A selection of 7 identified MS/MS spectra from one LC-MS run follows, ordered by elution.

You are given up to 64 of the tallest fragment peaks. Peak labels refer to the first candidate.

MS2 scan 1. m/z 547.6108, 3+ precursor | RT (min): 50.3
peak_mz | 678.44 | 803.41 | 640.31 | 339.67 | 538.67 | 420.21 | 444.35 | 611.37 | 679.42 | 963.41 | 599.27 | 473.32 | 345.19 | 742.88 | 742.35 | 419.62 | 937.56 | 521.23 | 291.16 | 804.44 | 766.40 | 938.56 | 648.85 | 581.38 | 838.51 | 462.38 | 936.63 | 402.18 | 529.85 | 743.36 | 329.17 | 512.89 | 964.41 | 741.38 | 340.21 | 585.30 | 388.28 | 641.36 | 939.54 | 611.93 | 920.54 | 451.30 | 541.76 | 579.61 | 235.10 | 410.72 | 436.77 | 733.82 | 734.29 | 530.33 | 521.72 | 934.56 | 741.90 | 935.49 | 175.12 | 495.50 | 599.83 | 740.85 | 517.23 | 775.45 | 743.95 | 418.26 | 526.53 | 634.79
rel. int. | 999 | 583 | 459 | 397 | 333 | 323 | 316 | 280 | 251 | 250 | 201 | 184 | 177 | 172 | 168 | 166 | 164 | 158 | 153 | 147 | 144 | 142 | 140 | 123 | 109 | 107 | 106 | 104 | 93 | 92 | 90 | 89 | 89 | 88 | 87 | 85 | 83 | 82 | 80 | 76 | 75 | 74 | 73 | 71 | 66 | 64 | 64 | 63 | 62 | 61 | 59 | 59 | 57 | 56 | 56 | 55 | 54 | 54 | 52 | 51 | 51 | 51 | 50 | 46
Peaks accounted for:
175.12 y1
345.19 y3
444.35 y4
581.38 y5
291.16 y5++
678.44 y6
339.67 y6++
838.51 y7
419.62 y7++
529.85 y9++
611.37 y10++
640.31 b3
803.41 b4
963.41 b5
599.27 b7++
648.85 b8++
733.82 b10++
473.32 b5-H2O++
775.45 a4
641.36 b3 isotope
679.42 y6 isotope
804.44 b4 isotope
964.41 b5 isotope
Best candidate: [+304.2071]-DYGYC[+57.0215]PHVVAR
Estimated confidence: 99%

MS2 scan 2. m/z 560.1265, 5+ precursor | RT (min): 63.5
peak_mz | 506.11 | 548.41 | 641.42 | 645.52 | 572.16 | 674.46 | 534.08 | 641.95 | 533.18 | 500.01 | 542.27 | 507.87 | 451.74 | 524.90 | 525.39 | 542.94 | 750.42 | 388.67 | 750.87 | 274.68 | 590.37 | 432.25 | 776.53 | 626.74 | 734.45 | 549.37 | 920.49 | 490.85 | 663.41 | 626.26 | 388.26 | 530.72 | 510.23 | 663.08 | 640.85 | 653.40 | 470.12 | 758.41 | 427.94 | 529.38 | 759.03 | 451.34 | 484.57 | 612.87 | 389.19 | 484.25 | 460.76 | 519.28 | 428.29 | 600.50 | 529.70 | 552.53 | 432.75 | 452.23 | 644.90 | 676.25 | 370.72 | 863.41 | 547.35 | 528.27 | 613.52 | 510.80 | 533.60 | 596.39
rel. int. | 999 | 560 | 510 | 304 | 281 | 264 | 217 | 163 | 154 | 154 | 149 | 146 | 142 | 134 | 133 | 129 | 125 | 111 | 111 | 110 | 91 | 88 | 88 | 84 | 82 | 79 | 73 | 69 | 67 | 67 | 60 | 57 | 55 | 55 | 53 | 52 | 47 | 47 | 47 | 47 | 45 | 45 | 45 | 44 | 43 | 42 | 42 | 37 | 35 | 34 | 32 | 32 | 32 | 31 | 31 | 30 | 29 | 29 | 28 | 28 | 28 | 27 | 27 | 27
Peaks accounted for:
451.34 y1
548.41 y2
274.68 y2++
641.42 y6++
626.74 y8+++
645.52 y9+++
674.46 y10+++
519.28 b2
590.37 b3
776.53 b4
863.41 b5
920.49 b6
542.27 b7++
750.87 b12+++
549.37 y2 isotope
Best candidate: [+304.2071]-VDAWSGYK[+304.2071]GEDK[+304.2071]PK[+304.2071]
Estimated confidence: 99%

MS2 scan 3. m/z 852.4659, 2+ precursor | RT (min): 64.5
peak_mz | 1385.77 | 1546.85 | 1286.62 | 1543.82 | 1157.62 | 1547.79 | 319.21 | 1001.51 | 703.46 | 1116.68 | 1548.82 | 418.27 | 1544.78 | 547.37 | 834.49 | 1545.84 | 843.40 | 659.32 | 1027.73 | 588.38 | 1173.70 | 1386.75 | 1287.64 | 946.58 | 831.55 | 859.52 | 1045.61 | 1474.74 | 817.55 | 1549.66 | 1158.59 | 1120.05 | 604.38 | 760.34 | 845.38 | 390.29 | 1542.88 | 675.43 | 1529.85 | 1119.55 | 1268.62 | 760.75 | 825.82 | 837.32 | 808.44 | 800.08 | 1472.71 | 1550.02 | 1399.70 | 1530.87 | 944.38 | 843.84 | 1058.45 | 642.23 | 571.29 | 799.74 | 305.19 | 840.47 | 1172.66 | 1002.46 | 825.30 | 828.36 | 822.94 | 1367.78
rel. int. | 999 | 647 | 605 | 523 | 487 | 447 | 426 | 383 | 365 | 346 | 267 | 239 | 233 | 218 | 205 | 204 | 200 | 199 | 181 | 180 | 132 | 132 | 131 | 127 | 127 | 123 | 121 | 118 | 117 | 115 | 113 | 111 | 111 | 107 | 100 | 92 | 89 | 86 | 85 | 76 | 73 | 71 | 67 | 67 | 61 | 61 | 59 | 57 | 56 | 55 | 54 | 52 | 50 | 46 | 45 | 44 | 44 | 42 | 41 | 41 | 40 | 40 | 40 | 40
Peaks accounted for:
319.21 y3
588.38 y6
659.32 y7
845.38 y9
944.38 y10
1001.51 y11
1157.62 y13
1286.62 y14
418.27 b1
547.37 b2
604.38 b3
703.46 b4
760.34 b5
859.52 b6
946.58 b7
1045.61 b8
1116.68 b9
1173.70 b10
1385.77 b12
1529.85 b14
571.29 y6-NH3
642.23 y7-NH3
828.36 y9-NH3
1268.62 y14-H2O
1367.78 b12-H2O
390.29 a1
675.43 a4
831.55 a6
843.40 precursor-H2O++
1002.46 y11 isotope
1158.59 y13 isotope
1287.64 y14 isotope
1386.75 b12 isotope
1530.87 b14 isotope
Best candidate: [+304.2071]-IEGVGVSVAGPDGSR
Estimated confidence: 99%

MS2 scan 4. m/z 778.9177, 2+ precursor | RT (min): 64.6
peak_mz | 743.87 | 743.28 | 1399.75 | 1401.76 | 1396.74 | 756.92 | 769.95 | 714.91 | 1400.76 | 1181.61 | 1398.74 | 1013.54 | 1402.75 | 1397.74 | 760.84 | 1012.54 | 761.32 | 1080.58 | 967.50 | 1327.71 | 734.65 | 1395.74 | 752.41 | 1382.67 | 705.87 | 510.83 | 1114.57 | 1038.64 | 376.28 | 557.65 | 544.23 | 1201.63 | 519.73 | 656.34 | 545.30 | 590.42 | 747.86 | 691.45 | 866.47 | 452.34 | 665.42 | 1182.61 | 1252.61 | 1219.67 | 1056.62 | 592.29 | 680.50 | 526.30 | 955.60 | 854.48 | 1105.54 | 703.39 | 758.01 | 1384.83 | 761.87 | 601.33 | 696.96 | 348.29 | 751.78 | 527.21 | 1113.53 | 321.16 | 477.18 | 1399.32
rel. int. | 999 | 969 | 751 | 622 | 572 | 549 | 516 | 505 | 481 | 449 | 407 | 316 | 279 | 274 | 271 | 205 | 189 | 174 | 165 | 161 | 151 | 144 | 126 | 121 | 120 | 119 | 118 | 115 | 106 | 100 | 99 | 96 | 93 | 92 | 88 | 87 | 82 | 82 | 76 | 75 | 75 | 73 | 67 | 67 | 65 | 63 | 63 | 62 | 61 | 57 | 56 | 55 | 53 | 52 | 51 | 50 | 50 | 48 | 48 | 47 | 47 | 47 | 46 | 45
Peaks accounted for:
703.39 y5
866.47 y6
967.50 y7
1080.58 y8
1181.61 y9
376.28 b1
477.18 b2
590.42 b3
691.45 b4
854.48 b5
955.60 b6
1056.62 b7
1219.67 b8
1382.67 b9
321.16 y2-NH3
1038.64 b7-H2O
1201.63 b8-H2O
348.29 a1
769.95 precursor-H2O++
1182.61 y9 isotope
Best candidate: [+304.2071]-ATLTYTTYYR
Estimated confidence: 90%

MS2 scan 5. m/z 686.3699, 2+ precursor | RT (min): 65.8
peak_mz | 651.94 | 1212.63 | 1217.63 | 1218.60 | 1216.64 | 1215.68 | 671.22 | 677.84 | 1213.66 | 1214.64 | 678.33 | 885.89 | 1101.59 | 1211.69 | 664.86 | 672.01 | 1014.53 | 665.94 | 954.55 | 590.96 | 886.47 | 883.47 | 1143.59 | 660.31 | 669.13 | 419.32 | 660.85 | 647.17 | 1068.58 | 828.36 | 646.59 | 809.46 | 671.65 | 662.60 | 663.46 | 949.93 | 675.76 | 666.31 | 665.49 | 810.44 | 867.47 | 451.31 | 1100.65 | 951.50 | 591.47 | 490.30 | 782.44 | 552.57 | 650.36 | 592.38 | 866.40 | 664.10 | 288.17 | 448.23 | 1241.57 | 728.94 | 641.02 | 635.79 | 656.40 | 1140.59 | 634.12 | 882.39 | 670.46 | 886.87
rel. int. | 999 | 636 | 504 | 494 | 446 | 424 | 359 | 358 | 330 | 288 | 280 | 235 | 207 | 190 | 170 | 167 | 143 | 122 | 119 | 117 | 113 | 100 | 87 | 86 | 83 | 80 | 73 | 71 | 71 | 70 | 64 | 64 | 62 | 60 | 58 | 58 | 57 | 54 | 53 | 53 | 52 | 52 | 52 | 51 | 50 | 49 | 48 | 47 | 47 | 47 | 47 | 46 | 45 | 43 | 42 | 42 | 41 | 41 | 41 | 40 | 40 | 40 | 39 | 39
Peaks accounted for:
882.39 y8
419.32 b1
490.30 b2
591.47 b3
809.46 b5
866.40 b6
1100.65 b8
677.84 precursor-H2O++
678.33 precursor-NH3++
Best candidate: [+304.2071]-NATAFGFSPR
Estimated confidence: 90%

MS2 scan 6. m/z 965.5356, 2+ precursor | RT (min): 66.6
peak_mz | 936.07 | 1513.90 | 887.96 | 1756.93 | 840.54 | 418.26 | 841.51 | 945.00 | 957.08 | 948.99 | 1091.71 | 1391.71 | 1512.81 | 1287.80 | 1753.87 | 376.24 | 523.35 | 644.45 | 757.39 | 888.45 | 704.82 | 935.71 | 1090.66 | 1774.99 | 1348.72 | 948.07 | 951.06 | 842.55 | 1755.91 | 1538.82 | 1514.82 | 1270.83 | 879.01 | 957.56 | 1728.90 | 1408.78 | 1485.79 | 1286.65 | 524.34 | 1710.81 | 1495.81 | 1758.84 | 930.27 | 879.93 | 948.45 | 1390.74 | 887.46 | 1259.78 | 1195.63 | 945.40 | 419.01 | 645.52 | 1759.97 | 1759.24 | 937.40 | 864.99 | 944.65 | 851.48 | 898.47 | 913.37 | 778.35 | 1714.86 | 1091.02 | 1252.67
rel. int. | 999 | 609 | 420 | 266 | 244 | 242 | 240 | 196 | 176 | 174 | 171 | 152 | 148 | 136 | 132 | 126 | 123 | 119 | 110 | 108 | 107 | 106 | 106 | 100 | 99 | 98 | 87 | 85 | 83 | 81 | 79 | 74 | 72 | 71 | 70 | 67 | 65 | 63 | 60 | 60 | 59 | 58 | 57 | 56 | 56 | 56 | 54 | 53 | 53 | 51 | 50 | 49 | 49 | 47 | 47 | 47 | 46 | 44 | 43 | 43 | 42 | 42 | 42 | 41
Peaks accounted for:
418.26 y3
644.45 y5
840.54 y7
704.82 y12++
376.24 b1
523.35 b2
1090.66 b7
1286.65 b9
1512.81 b11
1755.91 b13
1390.74 y12-NH3
1495.81 b11-NH3
645.52 y5 isotope
Best candidate: [+304.2071]-AFPVSQRPVPEGWR
Estimated confidence: 90%

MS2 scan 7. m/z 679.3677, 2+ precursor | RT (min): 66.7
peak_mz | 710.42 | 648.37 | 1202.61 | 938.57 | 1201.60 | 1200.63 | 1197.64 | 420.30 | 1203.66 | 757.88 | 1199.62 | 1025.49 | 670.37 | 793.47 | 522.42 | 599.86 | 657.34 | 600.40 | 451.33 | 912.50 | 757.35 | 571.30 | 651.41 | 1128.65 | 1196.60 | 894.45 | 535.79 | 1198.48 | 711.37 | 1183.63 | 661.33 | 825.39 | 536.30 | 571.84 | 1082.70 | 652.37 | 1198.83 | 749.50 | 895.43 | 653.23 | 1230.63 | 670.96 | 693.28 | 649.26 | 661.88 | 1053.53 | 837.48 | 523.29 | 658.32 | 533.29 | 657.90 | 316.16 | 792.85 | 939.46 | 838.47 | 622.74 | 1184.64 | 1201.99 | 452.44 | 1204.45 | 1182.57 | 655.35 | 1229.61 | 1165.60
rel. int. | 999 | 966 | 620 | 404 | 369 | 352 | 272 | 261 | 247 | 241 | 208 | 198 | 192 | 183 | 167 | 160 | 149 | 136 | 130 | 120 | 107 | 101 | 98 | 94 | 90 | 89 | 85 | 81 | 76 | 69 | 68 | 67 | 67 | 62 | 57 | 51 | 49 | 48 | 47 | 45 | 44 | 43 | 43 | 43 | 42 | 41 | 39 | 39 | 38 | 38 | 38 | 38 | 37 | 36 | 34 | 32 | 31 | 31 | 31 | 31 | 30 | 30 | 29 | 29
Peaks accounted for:
710.42 y6
825.39 y7
938.57 y8
420.30 b1
533.29 b2
648.37 b3
749.50 b4
912.50 b5
1025.49 b6
1082.70 b7
1183.63 b8
316.16 y3-NH3
894.45 b5-H2O
1165.60 b8-H2O
670.37 precursor-H2O++
649.26 b3 isotope
711.37 y6 isotope
895.43 b5-H2O isotope
939.46 y8 isotope
1184.64 b8 isotope
Best candidate: [+304.2071]-DIDTYLGTR
Estimated confidence: 99%

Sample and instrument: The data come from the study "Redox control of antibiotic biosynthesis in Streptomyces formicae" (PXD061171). Taxonomy: Streptomyces formicae. The study examines how the formicamycin biosynthetic gene cluster in Streptomyces formicae is regulated by its pathway-specific regulators, including the redox-sensitive MarR-family repressor ForJ. Whole-cell proteomics compared wild type with a forJ deletion mutant grown on solid medium, using TMT16plex multiplexing with high-pH reversed-phase fractionation. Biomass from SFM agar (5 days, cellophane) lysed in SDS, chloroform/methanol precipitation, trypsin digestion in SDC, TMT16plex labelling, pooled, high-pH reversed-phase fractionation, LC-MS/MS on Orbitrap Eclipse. Experimental condition: material: whole-cell biomass; medium: SFM agar; time: 5 days growth. Proteins were cut into peptides with trypsin. The spectra come from Orbitrap Eclipse, and fragmentation was by CID. Fragments were measured at unit resolution, so match them within 0.5 m/z.